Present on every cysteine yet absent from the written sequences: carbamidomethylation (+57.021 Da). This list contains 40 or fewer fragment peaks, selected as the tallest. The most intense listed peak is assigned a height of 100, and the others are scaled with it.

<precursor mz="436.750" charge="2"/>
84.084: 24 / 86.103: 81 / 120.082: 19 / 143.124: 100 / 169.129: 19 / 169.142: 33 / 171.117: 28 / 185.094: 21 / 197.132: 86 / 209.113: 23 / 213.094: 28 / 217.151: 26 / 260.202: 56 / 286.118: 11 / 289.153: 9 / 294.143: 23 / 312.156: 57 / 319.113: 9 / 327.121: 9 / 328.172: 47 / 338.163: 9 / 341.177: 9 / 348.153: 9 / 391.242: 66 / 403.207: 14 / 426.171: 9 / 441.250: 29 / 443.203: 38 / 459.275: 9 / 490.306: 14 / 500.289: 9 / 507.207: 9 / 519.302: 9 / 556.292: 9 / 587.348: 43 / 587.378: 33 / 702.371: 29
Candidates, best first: {"GLDPVMLK": "firm"}
Elemental formula: C39H69N9O11S; Calculated monoisotopic mass: 871.4837 Da; Explained intensity: 50%; Backbone bonds with an ion: 5 of 7; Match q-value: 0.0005; Source protein: Sensor histidine kinase CheAY (cheAY, O25153); Residues: 429-436; Residues whose order the peaks leave open: G1-L2, L7-K8
Ion assignments: 260.202 [y2] | 391.242 [y3] | 490.306 [y4] | 587.348 [y5] | 702.371 [y6] | 171.117 [b2] | 143.124 [a2] | 312.156 [internal DPV] | 328.172 [internal PVM] | 441.250 [internal PVML] | 443.203 [internal DPVM] | 84.084 [imm(K-NH3)]

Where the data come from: Recorded for this sample: organism: Helicobacter pylori. Protease: trypsin.